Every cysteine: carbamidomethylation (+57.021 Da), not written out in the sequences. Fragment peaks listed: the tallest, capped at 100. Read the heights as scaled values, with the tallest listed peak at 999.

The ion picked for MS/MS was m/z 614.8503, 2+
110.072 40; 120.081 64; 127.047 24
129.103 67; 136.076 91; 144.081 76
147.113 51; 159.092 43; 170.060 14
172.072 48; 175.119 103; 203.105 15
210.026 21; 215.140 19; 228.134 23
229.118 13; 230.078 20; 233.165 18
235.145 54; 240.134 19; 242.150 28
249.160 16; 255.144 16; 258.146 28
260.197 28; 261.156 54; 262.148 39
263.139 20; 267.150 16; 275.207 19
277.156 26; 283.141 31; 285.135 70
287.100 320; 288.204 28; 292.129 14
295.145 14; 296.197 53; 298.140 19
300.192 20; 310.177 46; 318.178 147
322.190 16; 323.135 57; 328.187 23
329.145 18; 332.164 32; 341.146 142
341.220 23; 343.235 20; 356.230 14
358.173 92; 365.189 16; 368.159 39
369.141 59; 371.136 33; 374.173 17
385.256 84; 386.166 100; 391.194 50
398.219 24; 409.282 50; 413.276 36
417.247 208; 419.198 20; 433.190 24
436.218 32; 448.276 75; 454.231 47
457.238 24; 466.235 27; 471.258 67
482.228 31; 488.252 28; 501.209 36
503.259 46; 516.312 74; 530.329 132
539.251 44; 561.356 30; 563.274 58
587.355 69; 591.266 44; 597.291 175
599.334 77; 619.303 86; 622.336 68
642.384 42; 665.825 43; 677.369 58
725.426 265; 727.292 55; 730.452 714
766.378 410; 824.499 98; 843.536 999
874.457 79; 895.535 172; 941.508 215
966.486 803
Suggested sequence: GNDVIISLVGNK
Probability: 99%
Next best: none
Modifications: none; Calculated mass: 1227.6823 Da; Explained intensity: 38%; Backbone bonds with an ion: 9 of 11; Protein match: Rab6 (BN1205_094540, A0A0F7V4D1); Protein's organism: Toxoplasma gondii; Observed mass: 1227.686 Da; Order not fixed by the main ion series: G1-N2, I6-S7
Peak identities:
* 147.113 = y1
* 261.156 = y2
* 318.178 = y3
* 417.247 = y4
* 530.329 = y5
* 730.452 = y7
* 843.536 = y8
* 172.072 = b2
* 287.100 = b3
* 386.166 = b4
* 129.103 = y1-18
* 368.159 = b4-18
* 369.141 = b4-17
* 482.228 = b5-17
* 358.173 = a4
* 300.192 = internal-SLV
* 328.187 = internal-DVI
* 329.145 = internal-NDV
* 413.276 = internal-VIIS

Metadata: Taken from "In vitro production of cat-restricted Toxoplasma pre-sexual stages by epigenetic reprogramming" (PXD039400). The study's record names Homo sapiens and Toxoplasma gondii RH. Sample details: strain: RH AP2XII-1 mAID / AP2XI-2 mAID; material: infected human foreskin fibroblast cells; genotype: AP2XII-1 and AP2XI-2 conditional double knockdown (auxin-inducible degron); treatment: indole-3-acetic acid (AP2 depletion); time: 48 h; medium: DMEM with 10% fetal bovine serum. The digest was prepared with trypsin. Analysis was carried out on Q Exactive HF.